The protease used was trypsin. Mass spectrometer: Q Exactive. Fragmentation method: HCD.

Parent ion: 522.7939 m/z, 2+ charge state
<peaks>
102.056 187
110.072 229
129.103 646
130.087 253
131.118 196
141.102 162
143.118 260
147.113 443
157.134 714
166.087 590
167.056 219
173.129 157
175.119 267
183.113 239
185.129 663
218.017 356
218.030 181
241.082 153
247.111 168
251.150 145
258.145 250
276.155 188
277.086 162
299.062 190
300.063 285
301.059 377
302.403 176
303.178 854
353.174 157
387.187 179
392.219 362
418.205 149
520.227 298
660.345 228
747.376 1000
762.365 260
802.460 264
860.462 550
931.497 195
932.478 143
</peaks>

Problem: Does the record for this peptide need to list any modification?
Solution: Modified: yes (a diglycine remnant of ubiquitin on K5).

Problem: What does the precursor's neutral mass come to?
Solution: That works out to 1043.573 Da: (m/z − 1.00728) × 2.

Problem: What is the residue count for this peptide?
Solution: Residue count: 8.

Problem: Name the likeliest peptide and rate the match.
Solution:
  LAISK[+114.0429]DQR [99%]

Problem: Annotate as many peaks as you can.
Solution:
mz,ion
157.134,a2
175.119,y1
185.129,b2
303.178,y2
418.205,y3
660.345,y4
747.376,y5
860.462,y6
931.497,y7

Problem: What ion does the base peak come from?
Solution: You are looking at y5 at m/z 747.376, which corresponds to the last 5 residues (SKDQR), charge 1+.

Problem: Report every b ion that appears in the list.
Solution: b2.